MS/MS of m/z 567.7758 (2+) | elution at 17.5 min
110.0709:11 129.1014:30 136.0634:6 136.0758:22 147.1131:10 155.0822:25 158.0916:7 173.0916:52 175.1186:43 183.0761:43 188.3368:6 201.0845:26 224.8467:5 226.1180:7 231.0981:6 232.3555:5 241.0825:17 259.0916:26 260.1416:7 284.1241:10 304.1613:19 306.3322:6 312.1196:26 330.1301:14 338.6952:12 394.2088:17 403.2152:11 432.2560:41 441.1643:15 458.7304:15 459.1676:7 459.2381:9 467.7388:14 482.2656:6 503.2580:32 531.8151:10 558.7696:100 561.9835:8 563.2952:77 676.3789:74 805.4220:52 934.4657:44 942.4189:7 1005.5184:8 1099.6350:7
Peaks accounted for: [(175.1186, "y1 +R"), (304.1613, "y2 +E"), (432.2560, "y3 +K"), (563.2952, "y4 +M"), (676.3789, "y5 +L"), (338.6952, "y5++"), (805.4220, "y6 +E"), (403.2152, "y6++"), (934.4657, "y7 +E"), (467.7388, "y7++"), (1005.5184, "y8 +A"), (503.2580, "y8++"), (201.0845, "b2 +EA"), (330.1301, "b3 +E"), (459.1676, "b4 +E"), (158.0916, "y1-NH3"), (394.2088, "y6-H2O++"), (458.7304, "y7-H2O++"), (183.0761, "b2-H2O"), (312.1196, "b3-H2O"), (441.1643, "b4-H2O"), (942.4189, "b8-H2O"), (173.0916, "a2"), (558.7696, "precursor-H2O++"), (231.0981, "internal-EE-CO"), (241.0825, "internal-EE-H2O"), (259.0916, "internal-EE"), (260.1416, "internal-MK")]
Possible peptides:
#1 EAEELMKER [99%]
Modifications: none
Elemental formula: C46H79N13O18S
Monoisotopic mass: 1133.5387 Da
Error: -1.4 ppm
Explained intensity: 81%
Cleavages seen: 8 of 8
Precursor neutral mass: 1133.537 Da
Residues whose order the peaks leave open: none

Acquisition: The digestion used trypsin. Spectra from Orbitrap Exploris 480, fragmentation method HCD.